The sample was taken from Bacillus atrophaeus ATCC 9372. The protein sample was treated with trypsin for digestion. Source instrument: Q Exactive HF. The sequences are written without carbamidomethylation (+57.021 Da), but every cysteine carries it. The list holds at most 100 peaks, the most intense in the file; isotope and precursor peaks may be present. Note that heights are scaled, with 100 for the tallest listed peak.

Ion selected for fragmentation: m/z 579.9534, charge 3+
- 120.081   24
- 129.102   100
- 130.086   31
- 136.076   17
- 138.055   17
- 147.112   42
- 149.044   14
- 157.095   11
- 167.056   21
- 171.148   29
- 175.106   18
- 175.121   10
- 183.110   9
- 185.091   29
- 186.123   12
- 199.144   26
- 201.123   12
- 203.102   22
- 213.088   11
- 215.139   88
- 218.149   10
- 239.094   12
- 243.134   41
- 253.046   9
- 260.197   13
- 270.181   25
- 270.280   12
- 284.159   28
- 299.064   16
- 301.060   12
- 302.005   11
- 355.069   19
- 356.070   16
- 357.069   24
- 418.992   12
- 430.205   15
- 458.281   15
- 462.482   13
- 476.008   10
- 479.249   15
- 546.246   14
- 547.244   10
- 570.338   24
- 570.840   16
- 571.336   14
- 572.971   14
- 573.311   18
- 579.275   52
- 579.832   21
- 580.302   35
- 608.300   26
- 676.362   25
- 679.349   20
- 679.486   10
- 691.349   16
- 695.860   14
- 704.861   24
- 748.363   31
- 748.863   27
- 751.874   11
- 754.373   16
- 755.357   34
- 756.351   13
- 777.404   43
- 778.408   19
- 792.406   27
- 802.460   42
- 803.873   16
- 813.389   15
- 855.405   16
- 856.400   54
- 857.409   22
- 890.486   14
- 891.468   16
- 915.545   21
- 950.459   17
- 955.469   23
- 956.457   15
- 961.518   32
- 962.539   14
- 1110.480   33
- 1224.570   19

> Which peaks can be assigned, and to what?
147.11 [y1+], 218.15 [y2+], 608.30 [y5+], 679.35 [y6+], 950.46 [y9+], 1110.48 [y10+], 704.86 [y13++], 748.36 [y14++], 243.13 [b2+], 129.10 [y1-H2O+], 130.09 [y1-NH3+], 201.12 [y2-NH3+], 803.87 [y15-H2O++], 215.14 [a2+], 120.08 [F immonium], 748.86 [y14++ iso1]

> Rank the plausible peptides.
LESGKLCGDVAFNEAK
Certainty: 99%

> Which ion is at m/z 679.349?
Identity of m/z 679.349: y6+ - the last 6 residues (AFNEAK), charge 1+.

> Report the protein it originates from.
Bifunctional protein FolD (folD, A0ABN3ZBN6), residues 234 to 249.